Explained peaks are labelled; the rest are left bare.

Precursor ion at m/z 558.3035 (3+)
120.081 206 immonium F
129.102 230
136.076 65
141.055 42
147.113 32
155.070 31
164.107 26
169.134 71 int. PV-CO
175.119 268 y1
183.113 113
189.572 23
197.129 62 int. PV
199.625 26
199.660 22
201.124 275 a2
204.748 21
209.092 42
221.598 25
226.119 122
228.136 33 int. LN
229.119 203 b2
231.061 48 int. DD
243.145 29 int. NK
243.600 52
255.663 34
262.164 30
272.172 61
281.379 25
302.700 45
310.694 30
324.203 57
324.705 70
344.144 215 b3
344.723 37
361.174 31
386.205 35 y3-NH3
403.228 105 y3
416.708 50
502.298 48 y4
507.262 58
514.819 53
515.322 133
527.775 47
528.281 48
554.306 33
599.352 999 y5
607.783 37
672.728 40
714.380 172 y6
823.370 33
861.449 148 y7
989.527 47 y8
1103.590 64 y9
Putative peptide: IDDILNKFDPVVER (prob. 99%)
Modifications: none; Theoretical neutral mass: 1671.8832 Da; Intensity explained: 62%

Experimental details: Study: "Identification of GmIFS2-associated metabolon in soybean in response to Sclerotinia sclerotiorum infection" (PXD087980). The sample originates from Glycine max. Proteins were cut into peptides with trypsin. Recorded on Q Exactive.